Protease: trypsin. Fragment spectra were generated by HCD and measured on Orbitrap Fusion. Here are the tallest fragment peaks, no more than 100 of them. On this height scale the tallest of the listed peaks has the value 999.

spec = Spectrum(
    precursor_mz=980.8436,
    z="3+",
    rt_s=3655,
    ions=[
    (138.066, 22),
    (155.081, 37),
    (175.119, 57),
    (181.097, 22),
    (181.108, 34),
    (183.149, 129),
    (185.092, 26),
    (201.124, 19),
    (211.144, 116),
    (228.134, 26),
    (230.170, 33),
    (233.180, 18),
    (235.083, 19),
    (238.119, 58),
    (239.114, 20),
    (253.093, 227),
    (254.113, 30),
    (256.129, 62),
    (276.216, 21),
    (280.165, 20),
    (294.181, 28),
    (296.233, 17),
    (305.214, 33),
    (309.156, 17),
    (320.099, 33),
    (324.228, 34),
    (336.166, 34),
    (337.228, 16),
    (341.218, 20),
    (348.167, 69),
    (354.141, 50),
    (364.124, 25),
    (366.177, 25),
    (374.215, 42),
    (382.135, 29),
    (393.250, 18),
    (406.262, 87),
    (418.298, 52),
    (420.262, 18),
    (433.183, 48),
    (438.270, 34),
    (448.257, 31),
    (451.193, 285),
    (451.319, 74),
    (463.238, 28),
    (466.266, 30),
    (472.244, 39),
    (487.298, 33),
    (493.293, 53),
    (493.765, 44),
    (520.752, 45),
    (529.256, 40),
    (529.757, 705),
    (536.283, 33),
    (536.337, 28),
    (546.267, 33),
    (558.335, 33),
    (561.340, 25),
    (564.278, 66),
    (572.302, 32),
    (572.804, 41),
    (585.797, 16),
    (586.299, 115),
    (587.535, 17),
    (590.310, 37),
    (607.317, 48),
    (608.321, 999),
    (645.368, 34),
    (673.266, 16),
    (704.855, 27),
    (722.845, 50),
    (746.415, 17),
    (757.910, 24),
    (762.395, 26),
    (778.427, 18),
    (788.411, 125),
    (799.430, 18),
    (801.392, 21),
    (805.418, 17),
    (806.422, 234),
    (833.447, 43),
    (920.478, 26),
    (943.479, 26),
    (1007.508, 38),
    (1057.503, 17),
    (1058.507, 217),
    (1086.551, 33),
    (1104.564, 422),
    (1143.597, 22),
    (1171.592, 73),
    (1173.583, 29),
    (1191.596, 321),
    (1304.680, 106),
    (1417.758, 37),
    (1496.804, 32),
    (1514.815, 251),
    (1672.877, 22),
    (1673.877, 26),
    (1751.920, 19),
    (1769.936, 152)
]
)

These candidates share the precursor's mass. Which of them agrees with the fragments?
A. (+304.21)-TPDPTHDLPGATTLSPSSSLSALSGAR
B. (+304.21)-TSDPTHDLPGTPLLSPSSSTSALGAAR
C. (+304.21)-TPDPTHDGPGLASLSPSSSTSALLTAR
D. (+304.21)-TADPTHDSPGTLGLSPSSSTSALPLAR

B, peptide (+304.21)-TSDPTHDLPGTPLLSPSSSTSALGAAR.

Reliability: firm
Assigned peaks: {"y1": 175.119, "y4": 374.215, "y5": 487.298, "y6": 558.335, "y7": 645.368, "y8": 746.415, "y9": 833.447, "y10": 920.478, "y11": 1007.508, "y12": 1104.564, "y13": 1191.596, "y14": 1304.680, "y15": 1417.758, "y16": 1514.815, "y16^2": 757.910, "y18": 1672.877, "y19": 1769.936, "b1": 406.262, "b2": 493.293, "b3": 608.321, "b5": 806.422, "b6": 943.479, "b6^2": 472.244, "b7": 1058.507, "b7^2": 529.757, "b8": 1171.592, "b8^2": 586.299, "y12-H2O": 1086.551, "y13-H2O": 1173.583, "y16-H2O": 1496.804, "y17-H2O^2": 799.430, "y19-H2O": 1751.920, "b3-H2O": 590.310, "b5-H2O": 788.411, "b6-H2O^2": 463.238, "b7-H2O^2": 520.752, "b11-H2O^2": 704.855, "a5": 778.427, "a8": 1143.597, "int(PG)": 155.081, "int(LP-CO)": 183.149, "int(SP)": 185.092, "int(LS)": 201.124, "int(LP)": 211.144, "int(PGT-H2O)": 238.119, "int(TH)": 239.114, "int(HD)": 253.093, "int(PGT)": 256.129, "int(PLL)": 324.228, "int(PTH)": 336.166, "int(THD)": 354.141, "int(HDL)": 366.177, "int(DPTH)": 451.193, "int(PGTPL)": 466.266, "int(PTHDL)": 564.278, "tag ion": 305.214, "y18 13C": 1673.877}